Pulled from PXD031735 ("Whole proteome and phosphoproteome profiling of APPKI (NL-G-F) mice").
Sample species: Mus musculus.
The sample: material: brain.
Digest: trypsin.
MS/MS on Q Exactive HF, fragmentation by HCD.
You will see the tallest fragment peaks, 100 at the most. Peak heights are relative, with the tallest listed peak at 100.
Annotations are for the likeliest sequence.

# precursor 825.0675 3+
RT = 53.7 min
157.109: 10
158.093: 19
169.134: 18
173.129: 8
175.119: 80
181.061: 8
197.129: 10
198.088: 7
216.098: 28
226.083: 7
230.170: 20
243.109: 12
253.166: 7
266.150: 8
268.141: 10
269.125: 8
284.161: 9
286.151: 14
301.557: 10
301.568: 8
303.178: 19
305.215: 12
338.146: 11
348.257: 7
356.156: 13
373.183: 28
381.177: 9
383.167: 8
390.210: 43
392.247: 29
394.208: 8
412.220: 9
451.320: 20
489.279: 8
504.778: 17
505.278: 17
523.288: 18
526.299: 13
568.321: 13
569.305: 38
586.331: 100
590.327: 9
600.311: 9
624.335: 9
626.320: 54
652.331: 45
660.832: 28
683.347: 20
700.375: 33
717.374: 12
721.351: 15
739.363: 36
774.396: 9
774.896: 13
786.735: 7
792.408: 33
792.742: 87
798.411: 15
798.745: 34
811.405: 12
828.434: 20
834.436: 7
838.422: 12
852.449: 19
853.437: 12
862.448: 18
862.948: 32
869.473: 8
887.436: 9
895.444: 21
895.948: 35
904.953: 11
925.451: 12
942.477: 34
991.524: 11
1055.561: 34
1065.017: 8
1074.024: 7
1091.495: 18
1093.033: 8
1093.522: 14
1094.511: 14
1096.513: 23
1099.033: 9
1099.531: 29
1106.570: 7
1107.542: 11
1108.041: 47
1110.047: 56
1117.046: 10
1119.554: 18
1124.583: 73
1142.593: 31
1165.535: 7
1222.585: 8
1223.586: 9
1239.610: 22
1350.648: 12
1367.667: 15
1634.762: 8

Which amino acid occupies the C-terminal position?
Arginine [R].

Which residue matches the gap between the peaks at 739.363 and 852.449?
The two peaks differ by 113.086; this matches leucine or isoleucine (L/I), residue mass 113.084.

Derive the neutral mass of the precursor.
(m/z − 1.00728) × 3 = 2472.181 Da.

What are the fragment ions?
586.331 y5 | 792.742 prec-H3PO4³⁺ 13C | 175.119 y1 | 1124.583 y10-H3PO4 | 626.320 b8²⁺ | 652.331 b3 | 390.210 y3 | 569.305 y5-NH3 | 739.363 b4 | 895.948 b13-H3PO4²⁺ 13C | 1055.561 y9 | 942.477 y8 | 700.375 y6 | 792.408 prec-H3PO4³⁺ | 862.948 y15-H3PO4²⁺ 13C | 392.247 b1 | 660.832 b9-H3PO4²⁺ | 216.098 internal SQ | 373.183 y3-NH3 | 1239.610 y11-H3PO4 | 895.444 b13-H3PO4²⁺ | 828.434 y7 | 683.347 y6-NH3 | 303.178 y2 | 852.449 b5 | 158.093 y1-NH3 | 169.134 internal PV-CO | 862.448 y15-H3PO4²⁺ | 523.288 b2 | 505.278 b2-H2O | 504.778 b6²⁺ | 721.351 b4-H2O | 1367.667 y12-H3PO4 | 286.151 y2-NH3 | 774.896 b11-H3PO4²⁺ 13C | 568.321 y5-H2O | 243.109 internal NQ | 838.422 b12-H3PO4²⁺ | 925.451 y8-NH3 | 717.374 b10-H3PO4²⁺ | 305.215 cleaved tag | 811.405 y7-NH3 | 991.524 b6-NH3 | 197.129 internal PV | 157.109 y1-H2O | 412.220 internal PVSQ | 624.335 a3 | 284.161 internal PVS | 774.396 b11-H3PO4²⁺ | 489.279 y4 | 266.150 internal PVS-H2O | 834.436 b5-H2O | 198.088 internal SQ-H2O

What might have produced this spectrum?
[+304.2071]-SMESLRQDS[+79.9663]LNQNPVSQR
Confidence: 0.99

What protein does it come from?
Glutamate receptor ionotropic, NMDA 2A (Grin2a, P35436), residues 1017 to 1034.